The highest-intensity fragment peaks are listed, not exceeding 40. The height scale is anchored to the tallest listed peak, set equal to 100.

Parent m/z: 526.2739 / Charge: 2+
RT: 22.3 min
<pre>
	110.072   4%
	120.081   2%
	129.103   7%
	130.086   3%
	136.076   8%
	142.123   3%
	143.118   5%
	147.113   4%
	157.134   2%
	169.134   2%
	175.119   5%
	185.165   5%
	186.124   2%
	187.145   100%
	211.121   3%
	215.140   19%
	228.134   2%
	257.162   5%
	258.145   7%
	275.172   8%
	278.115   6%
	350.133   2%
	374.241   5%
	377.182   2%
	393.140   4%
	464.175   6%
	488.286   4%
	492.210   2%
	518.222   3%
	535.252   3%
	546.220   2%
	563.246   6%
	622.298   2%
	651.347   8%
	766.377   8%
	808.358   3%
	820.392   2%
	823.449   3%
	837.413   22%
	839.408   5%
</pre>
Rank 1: TLADYNVQK
Estimated probability: 99%
PTMs: none
Molecular formula: C46H74N12O16
Calculated monoisotopic mass: 1050.5346 Da
Bonds covered: 7 of 8
Order not fixed by the main ion series: T1-L2
Labelled peaks: 129.103 y1-H2O | 130.086 y1-NH3 | 136.076 Y immonium | 147.113 y1 | 187.145 a2 | 215.140 b2 | 228.134 int(VQ) | 257.162 y2-H2O | 258.145 y2-NH3 | 275.172 y2 | 278.115 int(YN) | 350.133 int(ADY) | 374.241 y3 | 377.182 int(YNV) | 393.140 int(DYN) | 488.286 y4 | 492.210 int(DYNV) | 651.347 y5 | 766.377 y6 | 820.392 y7-NH3 | 837.413 y7

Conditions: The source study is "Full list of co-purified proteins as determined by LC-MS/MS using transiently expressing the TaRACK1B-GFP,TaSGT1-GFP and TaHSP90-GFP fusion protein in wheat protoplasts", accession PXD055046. Taxonomy: Triticum aestivum. Experimental condition: material: protoplasts; genotype: transient expression of TaSGT1-GFP; treatment: bait TaSGT1-GFP; time: 16 h after transfection; extract: immunoprecipitation eluate. Proteolysis: trypsin. Dissociation method: HCD.